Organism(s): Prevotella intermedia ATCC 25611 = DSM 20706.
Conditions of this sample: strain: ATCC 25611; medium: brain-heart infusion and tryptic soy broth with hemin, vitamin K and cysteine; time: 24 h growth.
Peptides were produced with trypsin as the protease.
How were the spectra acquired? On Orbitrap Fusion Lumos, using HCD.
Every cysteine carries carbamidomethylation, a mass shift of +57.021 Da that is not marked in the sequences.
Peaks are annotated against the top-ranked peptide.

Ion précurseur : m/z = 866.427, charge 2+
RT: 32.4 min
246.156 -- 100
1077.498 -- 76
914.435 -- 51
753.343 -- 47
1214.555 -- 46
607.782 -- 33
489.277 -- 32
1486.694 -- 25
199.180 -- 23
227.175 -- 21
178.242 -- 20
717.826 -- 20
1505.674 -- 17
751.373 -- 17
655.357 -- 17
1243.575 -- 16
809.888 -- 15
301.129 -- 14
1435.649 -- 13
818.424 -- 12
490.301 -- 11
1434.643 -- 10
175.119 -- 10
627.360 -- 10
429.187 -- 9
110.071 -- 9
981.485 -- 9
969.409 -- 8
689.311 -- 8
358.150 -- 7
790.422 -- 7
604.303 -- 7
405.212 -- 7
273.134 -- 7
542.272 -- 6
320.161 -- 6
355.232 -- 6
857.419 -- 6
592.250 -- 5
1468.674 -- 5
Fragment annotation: 175.119 y1 +R, 246.156 y2 +A, 489.277 y4 +KD, 604.303 y5 +D, 751.373 y6 +F, 914.435 y7 +Y, 1077.498 y8 +Y, 1214.555 y9 +H, 607.782 y9++, 689.311 y10++ +Y, 1434.643 y11 +G, 717.826 y11++, 1505.674 y12 +A, 753.343 y12++, 809.888 y13++ +L, 227.175 b2 +LL, 355.232 b4 +AG, 655.357 b6 +YH, 818.424 b7 +Y, 981.485 b8 +Y, 1243.575 b10 +FD, 1486.694 b12 +KD, 1468.674 b12-H2O, 199.180 a2, 627.360 a6, 790.422 a7, 857.419 prec-H2O++, 273.134 int. YH-CO, 301.129 int. YH, 358.150 int. GYH, 405.212 int. LAGY, 429.187 int. AGYH, 110.071 immonium H, 1435.649 y11 M+1
Interpretation: LLAGYHYYFDKDAR
ID confidence: near certain
Bonds covered: 12 of 13
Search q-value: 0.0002
Precursor neutral mass: 1730.839 Da